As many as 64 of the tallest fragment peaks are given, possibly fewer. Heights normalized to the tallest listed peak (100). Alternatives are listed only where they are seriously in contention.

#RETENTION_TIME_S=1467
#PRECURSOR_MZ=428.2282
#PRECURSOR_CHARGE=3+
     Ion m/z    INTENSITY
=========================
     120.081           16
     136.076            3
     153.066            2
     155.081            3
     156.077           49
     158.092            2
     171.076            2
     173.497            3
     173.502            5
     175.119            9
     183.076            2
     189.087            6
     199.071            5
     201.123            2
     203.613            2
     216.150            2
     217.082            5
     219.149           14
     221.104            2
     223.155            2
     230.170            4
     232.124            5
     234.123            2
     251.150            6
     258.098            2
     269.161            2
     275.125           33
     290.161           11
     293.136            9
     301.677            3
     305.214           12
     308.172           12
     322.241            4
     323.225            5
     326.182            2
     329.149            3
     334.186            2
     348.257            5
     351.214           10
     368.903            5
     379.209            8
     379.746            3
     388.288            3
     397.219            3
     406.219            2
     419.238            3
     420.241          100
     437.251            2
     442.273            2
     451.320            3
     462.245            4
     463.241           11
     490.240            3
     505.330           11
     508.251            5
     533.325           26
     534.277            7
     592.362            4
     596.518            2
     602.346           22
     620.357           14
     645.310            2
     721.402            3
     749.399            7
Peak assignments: 156.077 -> y1, 293.136 -> y2, 406.219 -> y3, 203.613 -> y3++, 463.241 -> y4, 232.124 -> y4++, 534.277 -> y5, 420.241 -> b1, 533.325 -> b2, 620.357 -> b3, 749.399 -> b4, 275.125 -> y2-H2O, 645.310 -> y6-H2O, 602.346 -> b3-H2O, 505.330 -> a2, 592.362 -> a3, 721.402 -> a4, 189.087 -> int SE-CO, 199.071 -> int SE-H2O, 201.123 -> int LS, 217.082 -> int SE, 223.155 -> int LH-CO, 251.150 -> int LH, 308.172 -> int GLH, 379.209 -> int AGLH, 305.214 -> whole tag
Top candidate: [TMTpro]-DLSEAGLHH (prob. 99%)
Chemical formula: C49[13C]7H88N14[15N]2O18 | Theoretical neutral mass: 1281.6638 Da | Mass error: -0.8 ppm | Explained intensity: 70% | Source protein: IQ motif and Sec7 domain ArfGEF 1 (Iqsec1, A0A8L2R061) | Measured neutral mass: 1281.663 Da

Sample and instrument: The sample analysed here came from Rattus norvegicus. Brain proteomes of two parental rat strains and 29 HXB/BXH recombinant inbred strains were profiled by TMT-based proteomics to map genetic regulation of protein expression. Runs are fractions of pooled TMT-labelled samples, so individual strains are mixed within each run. Sample conditions: material: whole brain. Digestion of the proteins employed trypsin. MS/MS on Orbitrap Fusion, fragmentation by HCD.